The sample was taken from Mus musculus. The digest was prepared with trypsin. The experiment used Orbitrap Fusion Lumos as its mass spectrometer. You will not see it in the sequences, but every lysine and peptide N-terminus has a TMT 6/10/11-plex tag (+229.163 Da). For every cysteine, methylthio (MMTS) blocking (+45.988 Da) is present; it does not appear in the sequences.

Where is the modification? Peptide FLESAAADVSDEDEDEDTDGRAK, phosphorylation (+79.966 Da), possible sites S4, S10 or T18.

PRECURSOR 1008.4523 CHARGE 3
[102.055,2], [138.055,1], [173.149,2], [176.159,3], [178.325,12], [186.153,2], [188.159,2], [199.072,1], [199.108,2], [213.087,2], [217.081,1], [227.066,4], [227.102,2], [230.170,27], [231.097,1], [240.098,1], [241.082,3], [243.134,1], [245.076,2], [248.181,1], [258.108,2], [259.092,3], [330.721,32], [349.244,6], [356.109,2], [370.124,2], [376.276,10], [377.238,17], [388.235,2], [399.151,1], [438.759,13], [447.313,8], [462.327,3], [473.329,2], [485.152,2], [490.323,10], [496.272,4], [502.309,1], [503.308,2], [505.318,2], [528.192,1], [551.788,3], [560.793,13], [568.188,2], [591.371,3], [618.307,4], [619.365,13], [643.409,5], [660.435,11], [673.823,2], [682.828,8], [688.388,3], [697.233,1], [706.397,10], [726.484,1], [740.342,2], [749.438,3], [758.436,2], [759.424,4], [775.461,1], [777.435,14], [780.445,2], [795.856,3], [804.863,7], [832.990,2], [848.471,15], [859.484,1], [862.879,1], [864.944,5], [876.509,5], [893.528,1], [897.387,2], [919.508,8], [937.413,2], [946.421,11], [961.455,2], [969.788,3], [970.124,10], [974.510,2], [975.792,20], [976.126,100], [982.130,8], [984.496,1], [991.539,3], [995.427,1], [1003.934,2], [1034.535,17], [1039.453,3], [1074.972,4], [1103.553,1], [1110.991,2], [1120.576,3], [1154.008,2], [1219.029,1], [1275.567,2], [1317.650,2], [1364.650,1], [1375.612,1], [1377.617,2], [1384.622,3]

With the modification on S10 there is a fit to b5 at 777.435, b6 at 848.471 and b8 at 1034.535; with it on S4 there is not. y6++ at 438.759, y8++ at 560.793 and y10++ at 682.828 can be matched with the modification on S10, but not with it on T18. Position of the modification: S10. Written out: FLESAAADVS[+79.9663]DEDEDEDTDGRAK.

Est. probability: 99%
Identified fragments: 102.055 -> imm(E); 199.072 -> int. ES-H2O; 217.081 -> int. ES; 227.066 -> int. DE-H2O; 230.170 -> intact tag; 243.134 -> int. LE; 245.076 -> int. DE; 258.108 -> int. AAD; 330.721 -> y4++; 349.244 -> a1; 376.276 -> y1; 377.238 -> b1; 388.235 -> y5++; 438.759 -> y6++; 447.313 -> y2; 462.327 -> a2; 490.323 -> b2; 496.272 -> y7++; 551.788 -> y8-H2O++; 560.793 -> y8++; 591.371 -> a3; 618.307 -> y9++; 619.365 -> b3; 643.409 -> y4-NH3; 660.435 -> y4; 673.823 -> y10-H2O++; 682.828 -> y10++; 688.388 -> b4-H2O; 706.397 -> b4; 740.342 -> y11++; 749.438 -> a5; 758.436 -> y5-NH3; 759.424 -> b5-H2O; 775.461 -> y5; 777.435 -> b5; 795.856 -> y12-H2O++; 804.863 -> y12++; 848.471 -> b6; 859.484 -> y6-NH3; 876.509 -> y6; 919.508 -> b7; 946.421 -> y15-H3PO4++; 974.510 -> y7-NH3; 975.792 -> parent-H3PO4+++; 991.539 -> y7; 1003.934 -> y16-H3PO4++; 1034.535 -> b8; 1039.453 -> y17-H3PO4++; 1074.972 -> y18-H3PO4++; 1103.553 -> y8-NH3; 1120.576 -> y8; 1154.008 -> y20-H3PO4++; 1317.650 -> b11-H3PO4; 1364.650 -> y10